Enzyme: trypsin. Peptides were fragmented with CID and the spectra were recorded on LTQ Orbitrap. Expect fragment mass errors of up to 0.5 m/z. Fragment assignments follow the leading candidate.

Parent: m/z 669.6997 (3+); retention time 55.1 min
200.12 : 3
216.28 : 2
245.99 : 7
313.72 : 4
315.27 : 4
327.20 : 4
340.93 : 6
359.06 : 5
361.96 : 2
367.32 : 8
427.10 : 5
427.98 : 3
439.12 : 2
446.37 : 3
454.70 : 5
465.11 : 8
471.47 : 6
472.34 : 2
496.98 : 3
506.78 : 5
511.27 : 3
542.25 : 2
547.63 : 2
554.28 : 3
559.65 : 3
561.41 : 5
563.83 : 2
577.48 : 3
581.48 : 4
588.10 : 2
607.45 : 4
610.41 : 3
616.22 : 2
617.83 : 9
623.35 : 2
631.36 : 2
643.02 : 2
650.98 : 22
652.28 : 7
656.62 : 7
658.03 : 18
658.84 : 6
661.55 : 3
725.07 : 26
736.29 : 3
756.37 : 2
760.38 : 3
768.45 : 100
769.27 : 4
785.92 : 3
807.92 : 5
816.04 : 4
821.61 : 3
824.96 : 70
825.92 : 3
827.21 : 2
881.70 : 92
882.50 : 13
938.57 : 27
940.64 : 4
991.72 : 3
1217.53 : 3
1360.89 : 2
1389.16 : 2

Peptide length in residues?
Length: 18 residues.

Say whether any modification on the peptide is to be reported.
No modifications to list.

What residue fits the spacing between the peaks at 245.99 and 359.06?
The two peaks differ by 113.07; this matches leucine or isoleucine (L/I), residue mass 113.08.

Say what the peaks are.
ion	m/z
y14++	768.45
y16++	881.70
y15++	824.96
y17++	938.57
y13++	725.07
y11++	617.83
b2	245.99
y10++	561.41
b3	359.06
y7	821.61
b5-NH3	542.25

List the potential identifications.
  MNLLSTLLDNAAYNVARK (prob. 99%)

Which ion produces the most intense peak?
The signal at m/z 768.45 corresponds to y14++, namely the last 14 residues (STLLDNAAYNVARK), charge 2+.

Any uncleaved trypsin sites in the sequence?
It contains 1, located after R17.

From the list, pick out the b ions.
b2 and b3.

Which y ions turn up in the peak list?
y7, y10, y11, y13, y14, y15, y16 and y17.